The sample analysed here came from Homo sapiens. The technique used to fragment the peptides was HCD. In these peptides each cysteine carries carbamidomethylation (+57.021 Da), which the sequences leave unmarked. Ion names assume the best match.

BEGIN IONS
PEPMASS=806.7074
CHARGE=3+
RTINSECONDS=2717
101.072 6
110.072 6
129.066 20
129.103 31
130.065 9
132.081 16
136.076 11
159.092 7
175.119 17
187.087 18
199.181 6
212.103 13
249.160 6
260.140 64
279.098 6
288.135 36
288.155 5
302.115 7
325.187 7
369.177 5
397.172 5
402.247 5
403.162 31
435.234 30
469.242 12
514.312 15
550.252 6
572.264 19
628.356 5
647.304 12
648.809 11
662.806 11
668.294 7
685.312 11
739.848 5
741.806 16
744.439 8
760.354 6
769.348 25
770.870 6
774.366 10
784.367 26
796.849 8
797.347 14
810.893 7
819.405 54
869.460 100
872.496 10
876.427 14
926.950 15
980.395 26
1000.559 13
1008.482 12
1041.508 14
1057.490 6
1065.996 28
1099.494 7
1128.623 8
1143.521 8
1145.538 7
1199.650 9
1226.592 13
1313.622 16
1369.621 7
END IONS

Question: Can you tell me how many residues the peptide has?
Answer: 22 amino acid residues.

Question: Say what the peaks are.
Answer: 101.072 (immonium Q) | 136.076 (immonium Y) | 159.092 (immonium W) | 175.119 (y1) | 212.103 (NP internal) | 260.140 (a2) | 279.098 (DY internal) | 288.135 (b2) | 302.115 (WD internal) | 325.187 (PNL internal) | 403.162 (b3) | 435.234 (y8 2+) | 469.242 (PNLSG internal) | 514.312 (y4) | 628.356 (y5) | 810.893 (y16-NH3 2+) | 819.405 (y16 2+) | 869.460 (y8) | 876.427 (y17 2+) | 926.950 (y18 2+) | 1008.482 (y19 2+) | 1041.508 (y10) | 1057.490 (y20-NH3 2+) | 1065.996 (y20 2+) | 1226.592 (y12) | 1313.622 (y13)

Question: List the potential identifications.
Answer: TWDYTNPNLSGQGDPGSNPNKR 99%

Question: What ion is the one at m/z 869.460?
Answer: At m/z 869.460: y8, corresponding to the last 8 residues (PGSNPNKR), charge 1+.

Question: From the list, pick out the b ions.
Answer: b2 and b3.

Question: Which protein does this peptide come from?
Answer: Heterogeneous nuclear ribonucleoprotein L (HNRNPL, P14866), residues 282 to 303.